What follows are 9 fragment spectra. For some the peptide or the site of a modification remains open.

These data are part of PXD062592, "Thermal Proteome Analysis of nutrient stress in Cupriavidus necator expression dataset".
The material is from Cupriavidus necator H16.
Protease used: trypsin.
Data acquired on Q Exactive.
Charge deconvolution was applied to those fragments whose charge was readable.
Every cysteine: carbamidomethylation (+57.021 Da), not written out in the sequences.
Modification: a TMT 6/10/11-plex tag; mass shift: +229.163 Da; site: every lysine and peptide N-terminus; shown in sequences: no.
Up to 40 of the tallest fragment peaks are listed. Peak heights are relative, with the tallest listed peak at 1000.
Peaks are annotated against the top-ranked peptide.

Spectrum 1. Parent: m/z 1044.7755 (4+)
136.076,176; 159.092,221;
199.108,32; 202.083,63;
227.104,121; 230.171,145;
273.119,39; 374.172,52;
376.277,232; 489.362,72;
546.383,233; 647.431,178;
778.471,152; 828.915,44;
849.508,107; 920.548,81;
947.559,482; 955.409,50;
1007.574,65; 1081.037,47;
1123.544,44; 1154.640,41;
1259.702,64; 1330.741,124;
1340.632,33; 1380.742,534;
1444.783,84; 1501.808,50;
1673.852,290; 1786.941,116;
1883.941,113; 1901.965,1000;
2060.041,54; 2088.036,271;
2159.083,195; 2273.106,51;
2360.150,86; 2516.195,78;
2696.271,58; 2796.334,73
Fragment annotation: 376.277 y1 +K, 489.362 y2 +L, 546.383 y3 +G, 647.431 y4 +T, 778.471 y5 +M, 849.508 y6 +A, 920.548 y7 +A, 1007.574 y8 +S, 1154.640 y9 +F, 1380.742 y11 +PE, 947.559 b5, 1259.702 b9, 1330.741 b10 +A, 1444.783 b11 +N, 1501.808 b12 +G, 1673.852 b14 +GD, 1786.941 b15 +L, 1901.965 b16 +D, 2088.036 b17 +W, 2159.083 b18 +A, 2273.106 b19 +N, 2360.150 b20 +S, 2796.334 b24, 828.915 b14-NH3^2, 1883.941 b16-H2O, 2516.195 b22-H2O, 1340.632 b23-NH3^2, 2060.041 a17, 199.108 internal-PE-CO, 202.083 internal-NS, 227.104 internal-PE, 273.119 internal-ANS, 374.172 internal-PEF, 136.076 Y immonium, 159.092 W immonium, 230.171 tag ion
Top candidate: ASSKDPGSAANGGDLDWANSSSYVPEFSAAMTGLK (confidence 0.99)
Bond coverage: 22 of 34
Source protein: peptidylprolyl isomerase (H16_A1514, Q0KBH5)
Position in protein: 163-197
Taxon: Cupriavidus necator

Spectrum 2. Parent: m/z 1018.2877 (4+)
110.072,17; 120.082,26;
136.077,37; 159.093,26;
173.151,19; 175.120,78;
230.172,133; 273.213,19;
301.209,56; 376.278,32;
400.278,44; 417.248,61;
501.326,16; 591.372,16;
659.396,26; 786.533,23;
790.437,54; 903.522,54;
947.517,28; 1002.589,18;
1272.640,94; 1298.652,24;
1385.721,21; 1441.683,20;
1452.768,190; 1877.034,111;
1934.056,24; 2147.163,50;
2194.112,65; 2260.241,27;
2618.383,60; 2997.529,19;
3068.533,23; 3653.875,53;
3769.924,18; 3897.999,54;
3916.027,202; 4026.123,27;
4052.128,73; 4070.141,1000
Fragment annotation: 175.120 y1 +R, 417.248 y3 +IE, 1452.768 y11, 2194.112 y18, 2997.529 y23, 3769.924 y31, 301.209 b1 +A, 400.278 b2 +V, 501.326 b3 +T, 659.396 b5 +GT, 790.437 b6 +M, 903.522 b7 +L, 1002.589 b8 +V, 1877.034 b14, 1934.056 b15 +G, 2147.163 b17 +VN, 2260.241 b18 +I, 2618.383 b21 +WGD, 3653.875 b29, 273.213 a1, 4070.141 precursor, 120.082 F immonium, 159.093 W immonium, 230.172 tag ion
Top candidate: AVTGTMLVAAMKEDGVNIWGDGSTFKGNDIER (confidence 0.90)
Bond coverage: 15 of 31
Source protein: Argininosuccinate synthase (argG, Q0JY61)
Position in protein: 108-139
Taxon: Cupriavidus necator

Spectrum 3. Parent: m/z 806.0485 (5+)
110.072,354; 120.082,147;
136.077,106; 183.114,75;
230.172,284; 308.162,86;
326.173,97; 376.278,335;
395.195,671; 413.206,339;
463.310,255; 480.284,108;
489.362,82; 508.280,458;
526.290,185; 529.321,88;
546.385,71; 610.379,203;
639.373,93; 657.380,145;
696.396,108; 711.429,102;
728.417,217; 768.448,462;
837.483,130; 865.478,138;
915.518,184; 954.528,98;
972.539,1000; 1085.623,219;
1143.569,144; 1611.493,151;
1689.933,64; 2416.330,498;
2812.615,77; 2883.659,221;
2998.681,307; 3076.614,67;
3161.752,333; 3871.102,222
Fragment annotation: 376.278 y1 +K, 489.362 y2 +L, 2812.615 y18, 2883.659 y19 +A, 2998.681 y20 +D, 3161.752 y21 +Y, 529.321 b3 +DAI, 657.380 b4 +Q, 728.417 b5 +A, 865.478 b6 +H, 1143.569 b8 +YD, 639.373 b4-H2O, 837.483 a6, 110.072 H immonium, 120.082 F immonium, 136.077 Y immonium, 230.172 tag ion
Top candidate: DAIQAHYDAFGKYYSTAELKDLTTFLK (confidence 0.90)
Bond coverage: 9 of 26
Source protein: DUF2059 domain-containing protein (H16_A0790, Q0KDI4)
Position in protein: 114-140
Taxon: Cupriavidus necator

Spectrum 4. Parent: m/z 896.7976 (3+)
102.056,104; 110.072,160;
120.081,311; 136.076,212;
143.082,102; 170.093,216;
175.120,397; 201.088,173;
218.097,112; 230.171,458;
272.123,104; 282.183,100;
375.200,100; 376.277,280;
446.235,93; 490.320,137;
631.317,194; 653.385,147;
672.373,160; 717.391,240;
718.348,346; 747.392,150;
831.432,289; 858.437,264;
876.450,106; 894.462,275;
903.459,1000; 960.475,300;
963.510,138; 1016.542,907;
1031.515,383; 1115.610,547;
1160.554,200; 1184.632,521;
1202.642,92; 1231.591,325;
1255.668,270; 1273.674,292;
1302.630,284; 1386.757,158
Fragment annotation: 175.120 y1 +R, 1273.674 y11, 1386.757 y12 +L, 1231.591 b10, 1302.630 b11 +A, 1255.668 y11-H2O, 102.056 E immonium, 230.171 tag ion
Top candidate: QASGEQWASGALWLDTRIGAGER (confidence 0.60); something else (confidence 0.40)

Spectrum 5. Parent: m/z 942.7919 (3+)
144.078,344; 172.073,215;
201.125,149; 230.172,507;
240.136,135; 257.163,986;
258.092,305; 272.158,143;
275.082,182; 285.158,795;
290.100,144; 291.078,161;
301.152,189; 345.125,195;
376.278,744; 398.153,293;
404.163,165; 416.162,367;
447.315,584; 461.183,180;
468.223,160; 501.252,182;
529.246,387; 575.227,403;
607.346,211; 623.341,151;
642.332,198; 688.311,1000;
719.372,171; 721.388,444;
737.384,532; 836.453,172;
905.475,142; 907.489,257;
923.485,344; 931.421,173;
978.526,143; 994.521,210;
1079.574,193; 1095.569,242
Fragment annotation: nothing assigned
Top candidate: unassigned

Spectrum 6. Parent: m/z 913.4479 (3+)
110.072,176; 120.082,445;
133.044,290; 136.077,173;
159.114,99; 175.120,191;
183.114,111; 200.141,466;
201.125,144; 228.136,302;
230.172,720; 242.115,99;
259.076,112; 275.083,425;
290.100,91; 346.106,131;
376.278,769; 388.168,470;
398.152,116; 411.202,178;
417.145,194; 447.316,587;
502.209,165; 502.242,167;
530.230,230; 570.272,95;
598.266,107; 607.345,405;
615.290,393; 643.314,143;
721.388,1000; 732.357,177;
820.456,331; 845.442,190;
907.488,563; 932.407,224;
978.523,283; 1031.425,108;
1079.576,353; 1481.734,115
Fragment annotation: nothing assigned
Top candidate: none found

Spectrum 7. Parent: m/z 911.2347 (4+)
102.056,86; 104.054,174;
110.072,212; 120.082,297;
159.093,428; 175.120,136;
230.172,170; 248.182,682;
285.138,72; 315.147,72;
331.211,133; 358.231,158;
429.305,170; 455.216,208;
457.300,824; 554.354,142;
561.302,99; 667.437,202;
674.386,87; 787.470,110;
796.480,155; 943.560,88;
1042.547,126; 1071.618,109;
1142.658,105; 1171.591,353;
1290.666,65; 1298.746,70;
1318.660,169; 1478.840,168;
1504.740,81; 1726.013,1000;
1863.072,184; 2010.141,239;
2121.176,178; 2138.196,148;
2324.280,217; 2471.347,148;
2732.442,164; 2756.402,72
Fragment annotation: nothing assigned
Top candidate: unassigned

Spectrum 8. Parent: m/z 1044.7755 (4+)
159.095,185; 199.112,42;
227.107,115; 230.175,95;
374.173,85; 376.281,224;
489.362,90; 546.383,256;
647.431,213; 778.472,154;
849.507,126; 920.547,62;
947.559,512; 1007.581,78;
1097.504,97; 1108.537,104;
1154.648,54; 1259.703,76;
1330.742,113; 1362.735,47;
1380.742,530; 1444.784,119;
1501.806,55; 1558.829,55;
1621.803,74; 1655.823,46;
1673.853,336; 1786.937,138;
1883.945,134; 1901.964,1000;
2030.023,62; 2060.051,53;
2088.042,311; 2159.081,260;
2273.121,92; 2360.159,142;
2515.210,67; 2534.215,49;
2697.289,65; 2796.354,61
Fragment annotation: 376.281 y1 +K, 489.362 y2 +L, 546.383 y3 +G, 647.431 y4 +T, 778.472 y5 +M, 849.507 y6 +A, 920.547 y7 +A, 1007.581 y8 +S, 1154.648 y9 +F, 1380.742 y11 +PE, 947.559 b5, 1259.703 b9, 1330.742 b10 +A, 1444.784 b11 +N, 1501.806 b12 +G, 1558.829 b13 +G, 1673.853 b14 +D, 1786.937 b15 +L, 1901.964 b16 +D, 2088.042 b17 +W, 2159.081 b18 +A, 2273.121 b19 +N, 2360.159 b20 +S, 2534.215 b22 +SS, 2697.289 b23 +Y, 2796.354 b24 +V, 1362.735 y11-H2O, 1883.945 b16-H2O, 2060.051 a17, 374.173 internal-PEF
Top candidate: ASSKDPGSAANGGDLDWANSSSYVPEFSAAMTGLK (confidence 0.99)
Bond coverage: 25 of 34
Source protein: peptidylprolyl isomerase (H16_A1514, Q0KBH5)
Position in protein: 163-197
Taxon: Cupriavidus necator

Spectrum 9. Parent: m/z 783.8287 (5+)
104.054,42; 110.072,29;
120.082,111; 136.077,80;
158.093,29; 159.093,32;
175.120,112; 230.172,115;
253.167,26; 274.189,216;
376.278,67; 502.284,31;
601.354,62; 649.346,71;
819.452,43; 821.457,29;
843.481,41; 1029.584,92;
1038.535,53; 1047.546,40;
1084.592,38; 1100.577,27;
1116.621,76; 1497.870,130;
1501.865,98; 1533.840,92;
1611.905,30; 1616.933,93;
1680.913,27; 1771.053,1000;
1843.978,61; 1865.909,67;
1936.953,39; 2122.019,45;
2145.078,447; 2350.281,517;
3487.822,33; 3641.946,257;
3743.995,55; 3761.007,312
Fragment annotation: 175.120 y1 +R, 274.189 y2 +V, 821.457 y7, 1047.546 y9 +PE, 1501.865 y11 +PK, 1771.053 y13 +IR, 502.284 b3 +NTG, 601.354 b4 +V, 843.481 b6 +IE, 1533.840 b10, 1680.913 b11 +F, 1843.978 b12 +Y, 2145.078 b14 +WD, 3641.946 b25, 158.093 y1-NH3, 104.054 M immonium, 120.082 F immonium, 136.077 Y immonium, 159.093 W immonium, 230.172 tag ion
Top candidate: NTGVIESMKDFYWDIRPKPEFGTIEVR (confidence 0.90)
Bond coverage: 12 of 26
Source protein: Putative glutamate--cysteine ligase 2 (H16_A3627, Q0K5N7)
Position in protein: 213-239
Taxon: Cupriavidus necator